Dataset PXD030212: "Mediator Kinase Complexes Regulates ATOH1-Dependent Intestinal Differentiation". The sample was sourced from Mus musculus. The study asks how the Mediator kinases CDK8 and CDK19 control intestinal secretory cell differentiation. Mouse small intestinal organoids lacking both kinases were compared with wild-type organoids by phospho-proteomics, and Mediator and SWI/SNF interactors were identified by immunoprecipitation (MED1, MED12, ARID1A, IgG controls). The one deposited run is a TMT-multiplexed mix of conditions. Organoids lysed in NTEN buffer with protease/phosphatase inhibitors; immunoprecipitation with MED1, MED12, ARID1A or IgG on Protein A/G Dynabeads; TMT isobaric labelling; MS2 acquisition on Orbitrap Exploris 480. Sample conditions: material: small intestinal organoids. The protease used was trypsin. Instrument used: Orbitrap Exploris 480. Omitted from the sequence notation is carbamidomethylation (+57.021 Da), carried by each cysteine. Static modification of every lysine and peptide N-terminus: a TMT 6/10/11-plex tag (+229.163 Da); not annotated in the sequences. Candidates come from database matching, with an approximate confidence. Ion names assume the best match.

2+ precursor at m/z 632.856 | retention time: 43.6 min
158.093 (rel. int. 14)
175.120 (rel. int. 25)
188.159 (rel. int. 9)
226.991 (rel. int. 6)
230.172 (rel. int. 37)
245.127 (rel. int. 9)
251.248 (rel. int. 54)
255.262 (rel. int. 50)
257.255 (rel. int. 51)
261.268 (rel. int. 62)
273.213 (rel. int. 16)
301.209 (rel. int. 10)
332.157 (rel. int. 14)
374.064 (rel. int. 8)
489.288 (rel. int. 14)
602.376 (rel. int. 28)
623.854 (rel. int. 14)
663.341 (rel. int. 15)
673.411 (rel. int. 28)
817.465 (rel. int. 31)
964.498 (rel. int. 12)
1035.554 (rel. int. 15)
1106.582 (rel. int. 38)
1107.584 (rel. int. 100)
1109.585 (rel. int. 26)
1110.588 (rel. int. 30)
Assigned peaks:
- 175.120: y_1 +R
- 663.341: y_7
- 964.498: y_10 +STL
- 301.209: b_1 +A
- 489.288: b_3 +ST
- 602.376: b_4 +L
- 673.411: b_5 +A
- 817.465: b_7 +SG
- 158.093: y_1-NH3
- 245.127: y_2-NH3
- 332.157: y_3-NH3
- 273.213: a_1
- 623.854: precursor-H2O²⁺
- 230.172: tag ion
Top candidate: ASTLASGVSSR
Certainty: near certain, 99%
Bond coverage: 6 of 10
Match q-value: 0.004
Residues whose order the peaks leave open: S2-T3, S6-G7, V8-S10